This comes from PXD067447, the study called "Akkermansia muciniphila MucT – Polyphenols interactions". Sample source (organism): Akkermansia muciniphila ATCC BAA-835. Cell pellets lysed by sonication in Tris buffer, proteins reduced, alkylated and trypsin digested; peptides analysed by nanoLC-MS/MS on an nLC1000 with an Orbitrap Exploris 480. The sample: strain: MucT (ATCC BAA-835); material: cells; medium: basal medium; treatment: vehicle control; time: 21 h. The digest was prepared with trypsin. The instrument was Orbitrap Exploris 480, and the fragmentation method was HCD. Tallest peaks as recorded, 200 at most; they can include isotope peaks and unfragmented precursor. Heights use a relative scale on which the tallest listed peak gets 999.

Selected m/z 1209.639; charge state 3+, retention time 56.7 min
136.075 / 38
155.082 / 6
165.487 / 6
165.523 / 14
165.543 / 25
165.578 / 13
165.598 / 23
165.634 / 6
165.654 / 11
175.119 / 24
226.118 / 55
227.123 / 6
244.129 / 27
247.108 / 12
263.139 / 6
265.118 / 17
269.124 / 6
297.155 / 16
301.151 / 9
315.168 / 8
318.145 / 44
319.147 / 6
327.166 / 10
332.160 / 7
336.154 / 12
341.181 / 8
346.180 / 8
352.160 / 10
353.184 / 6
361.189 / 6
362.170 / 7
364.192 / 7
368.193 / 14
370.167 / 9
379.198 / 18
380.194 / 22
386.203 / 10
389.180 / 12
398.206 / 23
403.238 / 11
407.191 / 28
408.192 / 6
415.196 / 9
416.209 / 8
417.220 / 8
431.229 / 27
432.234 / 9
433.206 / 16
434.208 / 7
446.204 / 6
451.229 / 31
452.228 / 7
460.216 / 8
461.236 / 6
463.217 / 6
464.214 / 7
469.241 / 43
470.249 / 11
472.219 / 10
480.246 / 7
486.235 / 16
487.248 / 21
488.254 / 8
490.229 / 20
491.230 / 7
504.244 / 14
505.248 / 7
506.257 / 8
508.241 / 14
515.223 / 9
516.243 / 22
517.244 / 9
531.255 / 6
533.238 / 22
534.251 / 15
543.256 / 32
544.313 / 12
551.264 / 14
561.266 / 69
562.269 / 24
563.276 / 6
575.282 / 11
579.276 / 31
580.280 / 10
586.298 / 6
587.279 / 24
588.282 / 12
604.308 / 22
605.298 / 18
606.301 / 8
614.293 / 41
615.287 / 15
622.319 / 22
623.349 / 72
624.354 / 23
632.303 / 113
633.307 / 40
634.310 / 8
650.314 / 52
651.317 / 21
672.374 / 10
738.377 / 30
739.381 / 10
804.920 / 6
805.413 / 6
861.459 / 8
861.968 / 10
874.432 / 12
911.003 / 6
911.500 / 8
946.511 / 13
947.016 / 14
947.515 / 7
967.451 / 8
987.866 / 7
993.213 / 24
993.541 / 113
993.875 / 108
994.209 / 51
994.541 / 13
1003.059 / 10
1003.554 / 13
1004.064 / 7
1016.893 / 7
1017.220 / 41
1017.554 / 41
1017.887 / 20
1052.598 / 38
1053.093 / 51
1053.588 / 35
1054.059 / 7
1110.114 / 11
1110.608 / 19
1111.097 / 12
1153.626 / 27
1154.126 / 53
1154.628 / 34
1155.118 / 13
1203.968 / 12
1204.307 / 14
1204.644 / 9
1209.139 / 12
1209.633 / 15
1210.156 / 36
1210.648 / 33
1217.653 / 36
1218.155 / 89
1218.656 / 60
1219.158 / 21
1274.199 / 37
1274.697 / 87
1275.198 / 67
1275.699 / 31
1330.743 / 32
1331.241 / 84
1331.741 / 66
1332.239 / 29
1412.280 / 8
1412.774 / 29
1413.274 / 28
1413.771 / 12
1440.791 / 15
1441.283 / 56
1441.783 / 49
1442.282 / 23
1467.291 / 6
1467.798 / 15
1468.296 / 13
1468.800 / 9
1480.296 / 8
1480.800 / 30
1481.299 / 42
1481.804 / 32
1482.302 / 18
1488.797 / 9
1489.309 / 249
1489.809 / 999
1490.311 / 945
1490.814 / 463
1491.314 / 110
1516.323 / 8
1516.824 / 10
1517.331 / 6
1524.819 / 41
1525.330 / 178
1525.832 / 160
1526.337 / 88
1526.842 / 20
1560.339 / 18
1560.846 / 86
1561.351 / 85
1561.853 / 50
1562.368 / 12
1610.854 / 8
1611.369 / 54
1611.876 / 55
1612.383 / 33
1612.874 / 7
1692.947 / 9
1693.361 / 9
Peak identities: [(1489.31, "y27++"), (632.30, "b7-H2O+"), (1218.16, "y22++ isotope"), (1274.70, "y23++ isotope"), (1331.24, "y24++ isotope"), (623.35, "y5+"), (561.27, "b6-H2O+"), (1275.20, "y23++ 2nd isotope"), (1331.74, "y24++ 2nd isotope"), (1218.66, "y22++ 2nd isotope"), (226.12, "b3-H2O+"), (1154.13, "y21++ isotope"), (650.31, "b7+"), (1053.09, "y19++ isotope"), (318.15, "internal PGY"), (1481.30, "y27-NH3++ isotope"), (1524.82, "y28++"), (633.31, "b7-H2O+ isotope"), (1052.60, "y19++"), (136.08, "imm. Y"), (1274.20, "y23++"), (1217.65, "y22++"), (1053.59, "y19++ 2nd isotope"), (1154.63, "y21++ 2nd isotope"), (1481.80, "y27-NH3++ 2nd isotope"), (1330.74, "y24++"), (579.28, "b6+"), (1275.70, "y23++ 3rd isotope"), (1480.80, "y27-NH3++"), (738.38, "y6+"), (1332.24, "y24++ 3rd isotope"), (407.19, "b4+"), (244.13, "b3+"), (431.23, "internal PGYL"), (1153.63, "y21++"), (562.27, "b6-H2O+ isotope"), (175.12, "y1+"), (624.35, "y5+ isotope"), (622.32, "a7+"), (1219.16, "y22++ 3rd isotope"), (651.32, "b7+ isotope"), (490.23, "b5-H2O+"), (1110.61, "y20++ isotope"), (1482.30, "y27-NH3++ 3rd isotope"), (1560.34, "y29++"), (379.20, "a4+"), (297.16, "internal AAPG"), (1440.79, "y26++"), (508.24, "b5+"), (1204.31, "parent-NH3+++ isotope"), (947.02, "y17++ isotope"), (946.51, "y17++"), (1003.55, "y18++ isotope"), (389.18, "b4-H2O+"), (336.15, "internal YTA"), (1203.97, "parent-NH3+++"), (544.31, "internal PGYLI"), (1110.11, "y20++"), (1003.06, "y18++"), (1516.82, "y28-NH3++ isotope"), (580.28, "b6+ isotope"), (739.38, "y6+ isotope"), (861.97, "y15++ isotope"), (672.37, "internal PGYLIQ"), (432.23, "internal PGYL isotope"), (1204.64, "parent-NH3+++ 2nd isotope"), (1412.28, "y25++"), (861.46, "y15++"), (1480.30, "y27-H2O++"), (1610.85, "y30++"), (634.31, "b7-H2O+ 2nd isotope"), (1516.32, "y28-NH3++"), (967.45, "b10+"), (341.18, "internal TAAP"), (911.50, "y16++ isotope"), (480.25, "a5+"), (947.52, "y17++ 2nd isotope"), (1004.06, "y18++ 2nd isotope"), (491.23, "b5-H2O+ isotope"), (319.15, "internal PGY isotope"), (408.19, "b4+ isotope"), (227.12, "b3-H2O+ isotope"), (1517.33, "y28-NH3++ 2nd isotope"), (804.92, "y14++"), (911.00, "y16++"), (563.28, "b6-H2O+ 2nd isotope")]
Putative IDs:
- GSVYTAAPGYLIQSDVLAVLGNILTTRDDTFTVR - almost certain, 99%
Intensity explained: 33% | Cleavages seen: 21 of 33 | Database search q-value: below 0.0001